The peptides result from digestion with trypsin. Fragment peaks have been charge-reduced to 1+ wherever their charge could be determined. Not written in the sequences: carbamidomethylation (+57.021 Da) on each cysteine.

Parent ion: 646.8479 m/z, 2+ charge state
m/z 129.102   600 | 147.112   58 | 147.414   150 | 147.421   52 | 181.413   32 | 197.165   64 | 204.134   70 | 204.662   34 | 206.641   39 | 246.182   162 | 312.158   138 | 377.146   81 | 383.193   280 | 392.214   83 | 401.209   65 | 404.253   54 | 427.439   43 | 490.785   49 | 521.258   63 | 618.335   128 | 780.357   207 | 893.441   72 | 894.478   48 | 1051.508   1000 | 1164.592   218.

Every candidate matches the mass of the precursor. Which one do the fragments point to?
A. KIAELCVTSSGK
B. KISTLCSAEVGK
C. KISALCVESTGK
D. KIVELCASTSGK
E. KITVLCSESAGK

Answer C: KISALCVESTGK.

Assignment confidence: 99%
Identified fragments: 129.102 [y1-H2O+] | 147.112 [y1+] | 204.134 [y2+] | 392.214 [y4+] | 521.258 [y5+] | 780.357 [y7+] | 893.441 [y8+] | 1051.508 [y10+] | 1164.592 [y11+]